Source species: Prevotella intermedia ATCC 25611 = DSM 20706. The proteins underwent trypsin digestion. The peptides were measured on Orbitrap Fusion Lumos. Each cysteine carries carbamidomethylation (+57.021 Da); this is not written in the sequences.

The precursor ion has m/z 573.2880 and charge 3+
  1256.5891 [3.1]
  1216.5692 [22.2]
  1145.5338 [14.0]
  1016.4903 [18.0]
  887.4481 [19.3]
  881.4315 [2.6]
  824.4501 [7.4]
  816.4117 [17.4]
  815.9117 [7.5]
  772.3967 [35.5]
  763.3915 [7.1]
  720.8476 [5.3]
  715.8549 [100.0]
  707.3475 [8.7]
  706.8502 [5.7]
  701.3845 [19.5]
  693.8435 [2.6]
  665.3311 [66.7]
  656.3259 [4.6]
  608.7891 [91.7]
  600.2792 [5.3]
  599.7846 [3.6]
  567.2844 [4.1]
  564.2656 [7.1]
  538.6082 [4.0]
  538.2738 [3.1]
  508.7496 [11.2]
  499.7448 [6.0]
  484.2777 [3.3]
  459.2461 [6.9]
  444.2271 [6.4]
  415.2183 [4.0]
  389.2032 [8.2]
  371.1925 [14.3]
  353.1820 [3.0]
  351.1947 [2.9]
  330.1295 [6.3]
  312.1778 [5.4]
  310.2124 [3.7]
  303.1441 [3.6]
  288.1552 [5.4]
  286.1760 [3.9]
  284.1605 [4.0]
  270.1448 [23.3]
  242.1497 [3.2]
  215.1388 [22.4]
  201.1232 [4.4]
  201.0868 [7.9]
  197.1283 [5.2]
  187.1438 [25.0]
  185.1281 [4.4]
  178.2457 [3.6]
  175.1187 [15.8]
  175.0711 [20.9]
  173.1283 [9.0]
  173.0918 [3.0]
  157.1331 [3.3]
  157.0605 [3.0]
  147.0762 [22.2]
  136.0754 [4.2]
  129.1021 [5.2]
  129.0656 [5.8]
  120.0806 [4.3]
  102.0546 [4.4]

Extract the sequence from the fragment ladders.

The precursor ion at m/z 573.2880 carries charge 3+, so its neutral mass is 1716.842 Da.

From the C-terminus, the y series, with water plus one proton (19.018) as its origin:
y1 175.1187: +156.1009 = R
y2 312.1778: +137.0591 = H
y3 459.2461: +147.0683 = F
y5 701.3845: +242.1384 = a mass that would fit E + L/I, or K + N
y6 816.4117: +115.0272 = D
y7 887.4481: +71.0364 = A
y8 1016.4903: +129.0422 = E
y9 1145.5338: +129.0435 = E
y10 1216.5692: +71.0354 = A
Difference between MH+ and the last y ion: 501.28 = an unread stretch

Series: b; read from: N-terminus; start: a proton (1.007):
b2 175.0711: +174.0638 = possibly S + S
b3 288.1552: +113.0841 = L/I
b4 389.2032: +101.0480 = T

Across the two ladders, b 389.2032 to the complement of y 1216.5692: 113.08 = L/I

What the steps support is <gap 174.0638>LTLAEEAD<gap 242.1384>FHR; they leave the rest open. Each L may be isoleucine.

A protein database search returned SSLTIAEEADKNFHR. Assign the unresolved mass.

SS accounts for the 174.0638 gap (calc. 174.064).
KN accounts for the 242.1384 gap (calc. 242.138).
Whole peptide: calculated 1716.843 Da, measured 1716.842.

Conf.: 99%
Peak annotations:
715.8549	y12++
608.7891	y10++
665.3311	y11++
772.3967	y13++
187.1438	internal LT-CO
270.1448	b3-H2O
215.1388	internal LT
1216.5692	y10
147.0762	a2
175.0711	b2
701.3845	y5
887.4481	y7
1016.4903	y8
816.4117	y6
175.1187	y1
371.1925	b4-H2O
1145.5338	y9
508.7496	y8++
173.1283	internal SL-CO
707.3475	y12-NH3++
389.2032	b4
201.0868	internal AE
815.9117	y14++
763.3915	y13-H2O++
564.2656	y9-H2O++
459.2461	y3
444.2271	y7++
330.1295	internal AEE
499.7448	y8-H2O++
706.8502	y12-H2O++
312.1778	y2
288.1552	b3
600.2792	y10-NH3++
197.1283	internal LT-H2O
656.3259	y11-H2O++
185.1281	internal IA
201.1232	internal SL
102.0546	imm(E)
120.0806	imm(F)
567.2844	p-H2O+++
415.2183	internal TIAE
286.1760	internal TIA
599.7846	y10-H2O++
484.2777	b5-H2O
157.1331	internal IA-CO
157.0605	b2-H2O
173.0918	internal AE-CO
351.1947	y5++